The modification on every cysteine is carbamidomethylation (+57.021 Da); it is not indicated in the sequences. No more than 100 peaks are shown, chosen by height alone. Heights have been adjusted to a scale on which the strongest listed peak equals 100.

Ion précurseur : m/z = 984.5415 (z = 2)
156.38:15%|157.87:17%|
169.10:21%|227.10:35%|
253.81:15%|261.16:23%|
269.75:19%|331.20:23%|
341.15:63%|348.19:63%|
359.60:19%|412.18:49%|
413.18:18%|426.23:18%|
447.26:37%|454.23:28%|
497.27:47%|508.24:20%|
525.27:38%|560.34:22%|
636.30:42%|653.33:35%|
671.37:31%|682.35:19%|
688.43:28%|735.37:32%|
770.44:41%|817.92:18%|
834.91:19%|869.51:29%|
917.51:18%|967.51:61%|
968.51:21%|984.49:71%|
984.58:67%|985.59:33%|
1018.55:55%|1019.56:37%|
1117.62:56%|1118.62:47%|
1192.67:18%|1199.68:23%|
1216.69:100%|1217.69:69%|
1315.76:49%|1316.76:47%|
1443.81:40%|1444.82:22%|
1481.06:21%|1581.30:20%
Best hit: APENLQVVVTNDKLVSNK
Est. probability: 0.99
Modifications: none; Elemental formula: C85H146N24O29; Calculated monoisotopic mass: 1967.0688 Da; Precursor error: -0.2 ppm; Matched intensity: 67%; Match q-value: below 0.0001; Source protein: Hypothetical lipoprotein (Fjoh_2433, A5FH58); Location: 118-135; Taxon: Flavobacterium johnsoniae; Measured neutral mass: 1967.068 Da
Peaks accounted for: b2 = 169.10 | int(PE) = 227.10 | y2 = 261.16 | int(PEN) = 341.15 | y3 = 348.19 | b4 = 412.18 | b4 isotope = 413.18 | y4 = 447.26 | int(PENL) = 454.23 | a5 = 497.27 | b5-NH3 = 508.24 | b5 = 525.27 | y5 = 560.34 | b6-NH3 = 636.30 | b6 = 653.33 | y6 = 688.43 | b7-NH3 = 735.37 | y14-NH3²⁺ = 770.44 | y8 = 917.51 | y9 = 1018.55 | y9 isotope = 1019.56 | y10 = 1117.62 | y10 isotope = 1118.62 | y11 = 1216.69 | y11 isotope = 1217.69 | y12 = 1315.76 | y12 isotope = 1316.76 | y13 = 1443.81 | y13 isotope = 1444.82

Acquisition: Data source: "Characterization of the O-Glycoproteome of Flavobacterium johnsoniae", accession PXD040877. The biological material was derived from Flavobacterium johnsoniae UW101. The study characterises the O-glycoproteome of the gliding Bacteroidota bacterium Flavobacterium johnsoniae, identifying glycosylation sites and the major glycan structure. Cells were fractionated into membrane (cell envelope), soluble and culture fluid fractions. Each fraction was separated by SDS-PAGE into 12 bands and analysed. Sample details: strain: UW101; extract: SDS-PAGE gel bands, trypsin digest. Cleaved with trypsin. These spectra were measured on Orbitrap Fusion Lumos.